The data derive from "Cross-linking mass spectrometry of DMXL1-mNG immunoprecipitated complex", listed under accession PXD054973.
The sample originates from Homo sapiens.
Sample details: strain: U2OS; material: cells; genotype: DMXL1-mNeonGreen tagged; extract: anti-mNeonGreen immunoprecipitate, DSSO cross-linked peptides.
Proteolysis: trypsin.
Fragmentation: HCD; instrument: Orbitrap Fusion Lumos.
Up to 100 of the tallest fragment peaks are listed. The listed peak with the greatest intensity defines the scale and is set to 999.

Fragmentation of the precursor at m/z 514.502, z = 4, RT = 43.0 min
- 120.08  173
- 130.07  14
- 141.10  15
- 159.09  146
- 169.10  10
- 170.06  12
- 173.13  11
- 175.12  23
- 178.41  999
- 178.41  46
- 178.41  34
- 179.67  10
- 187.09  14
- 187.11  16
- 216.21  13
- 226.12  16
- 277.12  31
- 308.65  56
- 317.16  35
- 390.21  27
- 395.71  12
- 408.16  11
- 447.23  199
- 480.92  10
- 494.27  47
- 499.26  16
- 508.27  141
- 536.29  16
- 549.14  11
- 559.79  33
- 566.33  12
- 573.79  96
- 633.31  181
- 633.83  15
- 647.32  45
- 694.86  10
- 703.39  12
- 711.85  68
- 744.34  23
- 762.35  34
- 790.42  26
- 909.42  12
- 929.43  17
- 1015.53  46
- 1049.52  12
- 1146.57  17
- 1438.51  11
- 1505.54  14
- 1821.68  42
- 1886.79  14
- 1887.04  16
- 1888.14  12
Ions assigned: y1 175.12; y3 390.21; y4 447.23; y5 633.31; y5^2+ 317.16; y6 762.35; y7 909.42; b2 169.10; b3 226.12; b7 566.33; b8 703.39; b9 790.42; b9^2+ 395.71; b12 1015.53; b12^2+ 508.27; b13 1146.57; b13^2+ 573.79; b14^2+ 647.32; b15^2+ 711.85; y5-NH3^2+ 308.65; y6-H2O 744.34; b12-H2O^2+ 499.26; a2 141.10; int(FE) 277.12; int(MFE) 408.16; imm F 120.08; imm W 159.09
Ranked matches:
#1 PAGGAVLHSPGAMFEWGSQR, almost certain, 99%
Modifications: none
Molecular formula: C91H135N27O26S
Intensity explained: 51%
From protein: Protein rogdi homolog (ROGDI, Q9GZN7)
Taxon: Homo sapiens